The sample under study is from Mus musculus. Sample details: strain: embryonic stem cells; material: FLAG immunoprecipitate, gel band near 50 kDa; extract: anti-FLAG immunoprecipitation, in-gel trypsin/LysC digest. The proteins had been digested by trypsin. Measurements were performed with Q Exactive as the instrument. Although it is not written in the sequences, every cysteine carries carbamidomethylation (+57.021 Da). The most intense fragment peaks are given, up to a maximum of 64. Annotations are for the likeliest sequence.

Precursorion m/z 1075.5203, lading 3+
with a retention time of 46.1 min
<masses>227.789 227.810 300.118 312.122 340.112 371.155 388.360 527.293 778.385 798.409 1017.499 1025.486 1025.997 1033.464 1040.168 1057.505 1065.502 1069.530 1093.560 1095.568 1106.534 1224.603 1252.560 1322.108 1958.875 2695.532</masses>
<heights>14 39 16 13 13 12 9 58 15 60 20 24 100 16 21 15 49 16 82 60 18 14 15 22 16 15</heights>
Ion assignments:
b3 300.118
b4 371.155
y5 527.293
y8 798.409
b10-NH3 1025.486
y19-NH3(2+) 1025.997
b19(2+) 1065.502
p-H2O(3+) 1069.530
y11 1095.568
Assignment: [+27.9949]-SSPALKEDSVDVVLEDCKEPLSPSSPPTGR
Match confidence: 20%
Competing matches: S[+27.9949]SPALKEDSVDVVLEDCKEPLSPSSPPTGR [10%]; SS[+27.9949]PALKEDSVDVVLEDCKEPLSPSSPPTGR [10%]
Observed mass: 3223.539 Da